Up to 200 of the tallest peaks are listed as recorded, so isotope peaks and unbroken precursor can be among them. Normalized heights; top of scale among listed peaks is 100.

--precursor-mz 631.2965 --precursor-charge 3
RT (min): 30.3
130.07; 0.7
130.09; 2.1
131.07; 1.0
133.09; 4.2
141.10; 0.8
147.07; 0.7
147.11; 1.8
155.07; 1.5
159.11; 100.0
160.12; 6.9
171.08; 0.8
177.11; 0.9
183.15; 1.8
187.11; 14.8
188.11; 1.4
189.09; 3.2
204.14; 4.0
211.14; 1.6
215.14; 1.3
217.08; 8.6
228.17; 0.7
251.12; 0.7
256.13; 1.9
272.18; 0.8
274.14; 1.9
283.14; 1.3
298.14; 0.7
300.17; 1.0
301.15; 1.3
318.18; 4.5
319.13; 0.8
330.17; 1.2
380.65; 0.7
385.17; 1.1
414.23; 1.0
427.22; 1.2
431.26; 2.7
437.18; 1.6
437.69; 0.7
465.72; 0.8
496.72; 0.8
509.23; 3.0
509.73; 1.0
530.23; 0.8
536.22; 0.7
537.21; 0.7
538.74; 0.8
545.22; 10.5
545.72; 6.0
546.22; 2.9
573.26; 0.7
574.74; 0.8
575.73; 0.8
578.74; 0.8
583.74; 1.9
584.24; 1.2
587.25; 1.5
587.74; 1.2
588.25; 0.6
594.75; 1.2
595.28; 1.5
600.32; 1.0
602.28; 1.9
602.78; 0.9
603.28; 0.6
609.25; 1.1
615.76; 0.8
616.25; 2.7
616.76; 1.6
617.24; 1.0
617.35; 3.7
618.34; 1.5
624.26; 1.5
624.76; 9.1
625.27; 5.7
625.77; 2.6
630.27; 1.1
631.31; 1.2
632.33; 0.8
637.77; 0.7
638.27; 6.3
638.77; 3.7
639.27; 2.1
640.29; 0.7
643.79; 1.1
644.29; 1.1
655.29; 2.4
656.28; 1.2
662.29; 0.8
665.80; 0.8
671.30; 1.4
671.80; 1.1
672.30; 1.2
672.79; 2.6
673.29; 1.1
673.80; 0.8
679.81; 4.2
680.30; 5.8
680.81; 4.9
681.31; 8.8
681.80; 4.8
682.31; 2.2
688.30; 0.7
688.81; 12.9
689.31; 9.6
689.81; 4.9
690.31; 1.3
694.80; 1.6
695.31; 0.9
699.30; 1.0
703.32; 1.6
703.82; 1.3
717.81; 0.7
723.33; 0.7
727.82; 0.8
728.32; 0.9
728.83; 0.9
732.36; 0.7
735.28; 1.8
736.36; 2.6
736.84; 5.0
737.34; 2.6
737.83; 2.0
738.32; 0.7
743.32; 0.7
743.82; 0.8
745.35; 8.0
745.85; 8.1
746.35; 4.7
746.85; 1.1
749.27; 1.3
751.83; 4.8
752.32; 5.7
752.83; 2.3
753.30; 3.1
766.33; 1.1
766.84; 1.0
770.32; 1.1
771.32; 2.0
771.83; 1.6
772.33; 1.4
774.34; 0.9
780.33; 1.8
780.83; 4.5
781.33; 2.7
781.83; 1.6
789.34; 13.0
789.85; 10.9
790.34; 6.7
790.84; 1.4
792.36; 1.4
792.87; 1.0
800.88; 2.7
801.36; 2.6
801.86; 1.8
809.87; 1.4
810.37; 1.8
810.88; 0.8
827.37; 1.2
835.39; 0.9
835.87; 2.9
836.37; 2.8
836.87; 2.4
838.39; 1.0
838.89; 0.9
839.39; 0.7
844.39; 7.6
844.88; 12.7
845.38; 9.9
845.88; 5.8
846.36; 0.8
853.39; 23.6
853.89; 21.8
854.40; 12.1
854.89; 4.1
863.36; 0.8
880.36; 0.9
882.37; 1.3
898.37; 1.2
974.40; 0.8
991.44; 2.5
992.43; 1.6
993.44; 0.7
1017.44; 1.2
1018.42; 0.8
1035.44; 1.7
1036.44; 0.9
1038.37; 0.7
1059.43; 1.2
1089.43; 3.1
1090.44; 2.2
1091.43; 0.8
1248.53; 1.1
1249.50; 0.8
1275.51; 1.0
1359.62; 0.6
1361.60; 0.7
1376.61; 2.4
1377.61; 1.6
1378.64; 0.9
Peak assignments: y1 = 147.11, y2 = 204.14, y3 = 318.18, y4 = 431.26, y5 = 617.35, y6 = 770.32, y7 = 898.37, y8 = 1035.44, y9++ = 583.74, y10++ = 640.29, y11 = 1376.61, y11++ = 688.81, y12++ = 745.35, y13++ = 809.87, y14++ = 853.39, b2 = 187.11, b3 = 274.14, b11++ = 638.27, b14++ = 844.88, y1-NH3 = 130.09, y3-NH3 = 301.15, y4-NH3 = 414.23, y5-NH3 = 600.32, y6-H2O = 752.32, y6-NH3 = 753.30, y7-H2O = 880.36, y8-H2O = 1017.44, y8-NH3 = 1018.42, y8-H2O++ = 509.23, y9-H2O++ = 574.74, y11-NH3 = 1359.62, y11-H2O++ = 679.81, y11-NH3++ = 680.30, y12-H2O++ = 736.36, y12-NH3++ = 736.84, y13-H2O++ = 800.88, y13-NH3++ = 801.36, y14-H2O++ = 844.39, b3-H2O = 256.13, b4-H2O = 385.17, b14-H2O++ = 835.87, a2 = 159.11, int(LP-CO) = 183.15, int(SE-CO) = 189.09, int(LP) = 211.14, int(SE) = 217.08, int(WL-CO) = 272.18, int(WL) = 300.17, int(SEL) = 330.17, a2 isotope = 160.12, b2 isotope = 188.11, y8-H2O++ isotope = 509.73, y9++ isotope = 584.24, y5 isotope = 618.34, b11++ isotope = 638.77, b11++ 2nd isotope = 639.27, y11-NH3++ isotope = 680.81, y11++ isotope = 689.31, y11++ 2nd isotope = 689.81, y12-NH3++ isotope = 737.34, y12-NH3++ 2nd isotope = 737.83, y12++ isotope = 745.85, y12++ 2nd isotope = 746.35, y12++ 3rd isotope = 746.85, y13-NH3++ isotope = 801.86, y13++ isotope = 810.37, b14-H2O++ isotope = 836.37, b14-H2O++ 2nd isotope = 836.87, b14++ isotope = 845.38, b14++ 2nd isotope = 845.88, y14++ isotope = 853.89, y14++ 2nd isotope = 854.40, y14++ 3rd isotope = 854.89, y8 isotope = 1036.44, y11 isotope = 1377.61
Proposed sequence: SVSELPIMHQDWLNGK plus a potassium ion in place of a proton (+37.956 Da), site not determined [high]

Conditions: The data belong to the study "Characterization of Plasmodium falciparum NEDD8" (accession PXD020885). The analysed material came from Saccharomyces cerevisiae. Sample details: strain: BY4741; material: anti-HA immunoprecipitate of cell lysate; genotype: rub1 deletion expressing HA-tagged yeast Rub1; treatment: anti-HA immunoprecipitation; medium: YPD; extract: in-gel tryptic digest. The enzyme used for digestion was trypsin. These are HCD spectra acquired on Q Exactive HF.